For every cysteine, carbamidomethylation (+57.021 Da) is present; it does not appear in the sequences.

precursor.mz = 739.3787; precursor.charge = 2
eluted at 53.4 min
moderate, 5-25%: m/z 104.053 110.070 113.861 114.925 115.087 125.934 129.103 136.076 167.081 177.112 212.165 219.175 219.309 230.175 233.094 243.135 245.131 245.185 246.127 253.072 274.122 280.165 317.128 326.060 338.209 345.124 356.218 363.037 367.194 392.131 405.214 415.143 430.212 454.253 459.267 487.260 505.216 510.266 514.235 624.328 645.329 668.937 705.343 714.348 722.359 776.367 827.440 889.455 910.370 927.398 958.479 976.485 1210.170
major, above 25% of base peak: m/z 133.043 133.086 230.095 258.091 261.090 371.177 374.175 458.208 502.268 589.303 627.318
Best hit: MELLMSALSPCLL 0.99
PTMs: only the fixed ones
Monoisotopic mass: 1476.7390 Da
Mass error: +2.6 ppm
Matched intensity: 47%
Bonds covered: 9 of 12
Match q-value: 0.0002
From protein: Mediator of RNA polymerase II transcription subunit 17 (MED17, Q9NVC6)
Organism: Homo sapiens
Neutral mass: 1476.743 Da
Peak assignments: M immonium = 104.05, C(cam) immonium = 133.04, a2 = 233.09, y2 = 245.19, b2 = 261.09, int. ELL-H2O = 338.21, int. SPC = 345.12, int. ELL = 356.22, int. PCL = 371.18, b3 = 374.18, y3 = 405.21, int. LSPC = 458.21, a4 = 459.27, b4 = 487.26, y4 = 502.27, y5 = 589.30, b6 = 705.34, b7 = 776.37, b8 = 889.46, b9-H2O = 958.48, b9 = 976.49

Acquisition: The sample under study is from Homo sapiens. Conditions of this sample: treatment: bait: biotinylated LINC00955 RNA probe. The peptides come from proteins digested with trypsin. Acquisition details: instrument Q Exactive HF, fragmentation HCD.